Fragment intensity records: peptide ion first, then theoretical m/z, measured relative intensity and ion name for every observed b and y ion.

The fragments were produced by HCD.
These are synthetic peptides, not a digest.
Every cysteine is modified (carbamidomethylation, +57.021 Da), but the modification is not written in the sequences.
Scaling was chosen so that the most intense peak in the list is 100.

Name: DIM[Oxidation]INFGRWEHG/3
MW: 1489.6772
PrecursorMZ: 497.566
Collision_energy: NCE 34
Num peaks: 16
213.10 100 y2
229.12 56 b2
342.14 9 y3
371.17 7 y6^2
376.15 27 b3
444.71 24 y7^2
501.73 94 y8^2
528.22 8 y4
558.27 74 y9^2
603.28 3 b5
631.79 88 y10^2
684.32 6 y5
741.34 47 y6
888.41 48 y7
1002.45 82 y8
1115.54 8 y9

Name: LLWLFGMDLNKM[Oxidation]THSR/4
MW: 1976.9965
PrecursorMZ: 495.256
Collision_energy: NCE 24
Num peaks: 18
175.12 1 y1
227.18 28 b2
388.20 1 y6^2
399.21 1 y3
413.25 7 b3
416.87 1 y10^3
435.87 7 y11^3
484.90 26 y12^3
501.76 3 y8^2
522.59 21 y13^3
526.34 2 b4
559.27 6 y9^2
584.62 65 y14^3
622.31 12 y15^3
624.79 6 y10^2
653.31 36 y11^2
726.84 100 y12^2
783.38 30 y13^2

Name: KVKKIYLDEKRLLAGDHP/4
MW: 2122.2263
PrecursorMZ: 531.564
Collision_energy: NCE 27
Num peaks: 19
116.07 84 y1
228.17 6 b2
379.21 12 y10^3
380.76 17 b6^2
437.30 10 b7^2
494.81 8 b8^2
503.79 26 y9^2
547.30 13 y14^3
559.33 9 b9^2
568.31 21 y10^2
624.38 29 b16^3
625.83 30 y11^2
632.69 27 y16^3
665.72 40 y17^3
670.06 100 b17^3
682.37 26 y12^2
763.90 17 y13^2
884.49 7 y15^2
936.06 19 b16^2

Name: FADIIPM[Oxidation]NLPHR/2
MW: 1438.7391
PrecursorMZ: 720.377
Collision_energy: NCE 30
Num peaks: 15
175.12 5 y1
219.11 6 b2
334.14 48 b3
392.20 1 y6^2
409.23 13 y3
440.73 20 y7^2
447.22 33 b4
497.27 4 y8^2
560.31 5 b5
636.36 2 y5
783.39 2 y6
880.45 100 y7
993.53 15 y8
1106.61 2 y9
1221.64 3 y10

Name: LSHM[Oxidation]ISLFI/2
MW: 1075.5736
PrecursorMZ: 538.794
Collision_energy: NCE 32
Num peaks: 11
132.10 77 y1
201.12 8 b2
279.17 100 y2
338.18 20 b3
343.17 12 b6^2
399.71 3 b7^2
485.22 62 b4
598.30 53 b5
685.33 73 b6
798.42 58 b7
945.49 18 b8

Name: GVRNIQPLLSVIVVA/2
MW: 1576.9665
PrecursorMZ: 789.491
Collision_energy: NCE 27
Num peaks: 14
189.12 16 y2
496.31 38 b9^2
539.82 39 b10^2
540.33 20 b5
589.36 76 b11^2
645.90 100 b12^2
668.38 45 b6
695.43 49 b13^2
744.97 11 b14^2
878.52 16 b8
991.60 16 b9
1177.71 31 b11
1290.79 26 b12
1389.86 14 b13

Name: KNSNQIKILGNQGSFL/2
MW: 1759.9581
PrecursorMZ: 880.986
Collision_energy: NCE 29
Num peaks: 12
279.17 38 y2
572.28 40 b5
685.36 100 b6
722.35 19 y7
741.90 28 b14^2
813.46 51 b7
815.44 40 b15^2
835.43 41 y8
926.54 37 b8
1039.63 70 b9
1076.61 37 y10
1210.69 23 b11

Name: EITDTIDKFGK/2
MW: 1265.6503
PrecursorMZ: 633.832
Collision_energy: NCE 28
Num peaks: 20
147.11 12 y1
204.13 16 y2
243.13 22 b2
344.18 3 b3
351.20 15 y3
404.73 5 y7^2
462.25 7 y8^2
479.30 19 y4
512.77 49 y9^2
560.26 4 b5
569.31 10 y10^2
594.32 27 y5
707.41 23 y6
808.46 33 y7
916.46 3 b8
923.48 35 y8
1024.53 100 y9
1063.53 4 b9
1120.55 8 b10
1137.61 4 y10

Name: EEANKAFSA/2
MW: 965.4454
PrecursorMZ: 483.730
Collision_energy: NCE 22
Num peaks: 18
177.09 100 y2
259.09 20 b2
324.16 16 y3
330.13 2 b3
354.69 14 y7^2
395.19 5 y4
395.69 1 b7^2
419.21 1 y8^2
439.21 5 b8^2
444.17 1 b4
523.29 20 y5
572.27 2 b5
637.33 28 y6
643.30 5 b6
708.37 58 y7
790.37 19 b7
837.41 2 y8
877.41 5 b8

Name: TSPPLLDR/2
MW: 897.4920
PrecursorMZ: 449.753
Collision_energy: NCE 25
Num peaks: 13
175.12 2 y1
189.09 5 b2
258.66 1 y4^2
286.14 1 b3
290.15 1 y2
307.19 5 y5^2
355.71 100 y6^2
399.23 1 y7^2
403.23 1 y3
516.31 1 y4
613.37 15 y5
710.42 16 y6
797.45 1 y7

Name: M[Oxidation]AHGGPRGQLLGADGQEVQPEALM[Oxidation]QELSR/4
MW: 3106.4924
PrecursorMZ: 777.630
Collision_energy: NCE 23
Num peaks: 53
175.12 2 y1
262.15 9 y2
316.67 1 y5^2
356.14 1 b3
375.24 5 y3
390.19 2 y6^2
397.87 1 b12^3
446.73 2 y7^2
454.71 1 b9^2
459.89 1 b14^3
478.90 3 b15^3
482.25 1 y8^2
504.28 4 y4
511.25 3 b10^2
521.59 7 b16^3
546.77 1 y9^2
564.60 35 b17^3
567.80 10 b11^2
595.30 80 y10^2
596.31 19 b12^2
597.62 13 b18^3
631.82 10 b13^2
632.34 12 y5
640.31 2 b19^3
659.33 9 y11^2
672.66 1 b20^3
689.34 15 b14^2
708.86 1 y12^2
717.85 8 b15^2
739.36 2 b22^3
773.38 4 y13^2
779.37 10 y6
781.88 35 b16^2
826.06 1 b24^3
837.41 2 y14^2
846.40 100 b17^2
892.46 7 y7
895.93 36 b18^2
911.76 1 b26^3
959.96 48 b19^2
963.49 6 y8
1073.01 1 b21^2
1092.54 2 y9
1108.53 2 b22^2
1134.58 1 b11
1165.07 1 b23^2
1189.59 59 y10
1191.61 10 b12
1238.59 1 b24^2
1317.65 7 y11
1319.67 2 y24^2
1377.67 1 b14
1416.72 1 y12

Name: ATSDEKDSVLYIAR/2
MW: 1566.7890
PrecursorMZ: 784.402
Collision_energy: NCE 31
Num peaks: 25
173.09 15 b2
175.12 21 y1
246.16 14 y2
359.24 15 y3
375.15 13 b4
504.19 9 b5
522.30 25 y4
532.81 15 y9^2
597.33 14 y10^2
632.29 3 b6
635.39 31 y5
654.84 8 y11^2
698.36 40 y12^2
734.46 15 y6
747.32 14 b7
748.88 23 y13^2
821.49 50 y7
834.35 3 b8
933.42 3 b9
936.51 100 y8
1046.50 3 b10
1064.61 45 y9
1193.65 20 y10
1308.68 8 y11
1395.71 16 y12

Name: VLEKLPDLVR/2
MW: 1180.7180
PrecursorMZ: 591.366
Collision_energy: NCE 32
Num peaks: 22
175.12 9 y1
213.16 28 b2
274.19 1 y2
300.18 1 y5^2
342.20 8 b3
356.72 1 y6^2
387.27 18 y3
420.77 9 y7^2
470.30 6 b4
485.29 9 y8^2
502.30 2 y4
541.83 15 y9^2
583.38 18 b5
599.35 100 y5
680.43 1 b6
712.44 41 y6
795.46 2 b7
840.53 25 y7
908.55 1 b8
969.57 33 y8
1007.61 1 b9
1082.66 2 y9

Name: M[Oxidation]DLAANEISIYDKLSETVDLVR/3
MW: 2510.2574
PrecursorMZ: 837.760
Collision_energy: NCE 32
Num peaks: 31
175.12 14 y1
263.07 97 b2
274.19 4 y2
376.15 100 b3
387.27 29 y3
447.19 19 b4
502.30 9 y4
518.23 6 b5
580.34 9 y10^2
601.37 7 y5
637.85 3 y11^2
702.41 20 y6
719.38 15 y12^2
761.31 6 b7
775.92 7 y13^2
819.44 30 y14^2
831.46 17 y7
875.98 23 y15^2
918.49 62 y8
940.50 10 y16^2
997.53 35 y17^2
1031.57 36 y9
1033.04 51 y18^2
1068.56 68 y19^2
1125.10 15 y20^2
1159.67 20 y10
1182.62 7 y21^2
1274.70 22 y11
1437.76 35 y12
1550.84 6 y13
1637.87 20 y14